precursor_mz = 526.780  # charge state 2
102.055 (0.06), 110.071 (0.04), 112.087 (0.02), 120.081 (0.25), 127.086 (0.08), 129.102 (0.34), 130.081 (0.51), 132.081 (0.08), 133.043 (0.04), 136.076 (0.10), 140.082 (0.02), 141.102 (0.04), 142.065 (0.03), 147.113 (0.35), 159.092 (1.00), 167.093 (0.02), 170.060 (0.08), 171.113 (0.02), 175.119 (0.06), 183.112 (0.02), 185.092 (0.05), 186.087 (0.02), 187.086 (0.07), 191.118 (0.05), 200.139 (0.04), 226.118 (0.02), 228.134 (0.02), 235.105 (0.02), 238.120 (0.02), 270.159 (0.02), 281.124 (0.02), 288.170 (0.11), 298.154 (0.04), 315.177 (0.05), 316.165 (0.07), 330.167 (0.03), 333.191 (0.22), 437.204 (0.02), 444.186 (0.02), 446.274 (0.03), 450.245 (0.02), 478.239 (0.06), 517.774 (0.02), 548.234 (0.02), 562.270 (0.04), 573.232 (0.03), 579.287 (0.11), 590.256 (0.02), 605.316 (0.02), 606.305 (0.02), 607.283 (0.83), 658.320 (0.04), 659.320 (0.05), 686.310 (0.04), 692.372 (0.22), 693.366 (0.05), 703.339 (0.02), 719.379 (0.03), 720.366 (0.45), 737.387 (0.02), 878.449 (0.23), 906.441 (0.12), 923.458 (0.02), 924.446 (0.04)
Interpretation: (+57.02)-RTYEIWK 0.50; else other 0.50
Interpreted peaks: 159.092 -> immonium W, 607.283 -> b4, 720.366 -> b5, 147.113 -> y1, 129.102 -> y1-H2O, 878.449 -> a6, 692.372 -> a5, 333.191 -> y2, 906.441 -> b6, 579.287 -> a4, 136.076 -> immonium Y, 316.165 -> y2-NH3, 478.239 -> b3, 102.055 -> immonium E, 315.177 -> b2, 298.154 -> b2-NH3, 446.274 -> y3, 703.339 -> b5-NH3, 112.087 -> immonium R-NH3, 517.774 -> parent-H2O++, 590.256 -> b4-NH3, 450.245 -> a3

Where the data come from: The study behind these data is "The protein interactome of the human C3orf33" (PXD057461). Source species: Homo sapiens. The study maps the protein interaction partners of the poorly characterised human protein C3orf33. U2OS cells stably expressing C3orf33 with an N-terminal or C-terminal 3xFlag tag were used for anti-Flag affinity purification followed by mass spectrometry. Sample details: strain: U2OS; material: cells; genotype: stable expression of 3xFlag-tagged C3orf33; treatment: anti-Flag affinity purification; medium: DMEM high glucose with 10% FBS; extract: anti-Flag bead eluate (3xFlag peptide competition). Protein cleavage by trypsin. Tandem mass spectra were obtained on Q Exactive.